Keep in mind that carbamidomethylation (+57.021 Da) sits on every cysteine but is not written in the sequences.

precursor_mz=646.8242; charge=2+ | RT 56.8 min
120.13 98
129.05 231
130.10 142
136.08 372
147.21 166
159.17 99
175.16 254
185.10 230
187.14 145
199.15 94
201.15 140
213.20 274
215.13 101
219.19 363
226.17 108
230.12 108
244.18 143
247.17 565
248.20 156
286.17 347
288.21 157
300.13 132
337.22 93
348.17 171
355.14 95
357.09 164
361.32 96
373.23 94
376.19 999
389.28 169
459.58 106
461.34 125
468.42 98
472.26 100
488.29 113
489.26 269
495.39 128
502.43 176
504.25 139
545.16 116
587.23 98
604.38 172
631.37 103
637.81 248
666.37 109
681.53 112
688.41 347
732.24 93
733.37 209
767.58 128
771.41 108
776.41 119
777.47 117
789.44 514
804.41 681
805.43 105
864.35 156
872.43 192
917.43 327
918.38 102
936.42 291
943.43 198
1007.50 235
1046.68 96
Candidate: (+26.02)-YGEIAEDQLTK
How sure: 85%
Other possibilities: something else (15%)
Mods: an acetaldehyde adduct on the N-terminus | Calculated monoisotopic mass: 1291.6296 Da | Mass error: +3.3 ppm | Share of listed intensity explained: 43% | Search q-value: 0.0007 | Taxon: Salmonella phage | Stretches of unproven order: Y1-G2, D7-Q8
Explained peaks:
136.08: Y immonium
147.21: y1
219.19: a2
247.17: b2
248.20: y2
348.17: a3
361.32: y3
376.19: b3
461.34: a4
472.26: y4-NH3 or b4-NH3
489.26: b4 or y4
604.38: y5
637.81: prec-H2O(2+)
733.37: y6
776.41: a7
804.41: y7
805.43: y7 isotope
917.43: y8
918.38: y8 isotope
1046.68: y9

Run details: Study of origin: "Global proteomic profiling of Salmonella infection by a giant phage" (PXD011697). Source species: Salmonella phage SPN3US. Experimental condition: material: cells; medium: M9CA medium with glucose. Enzyme: trypsin. Data were collected on Orbitrap Fusion Lumos. Expect fragment mass errors of up to 0.5 m/z.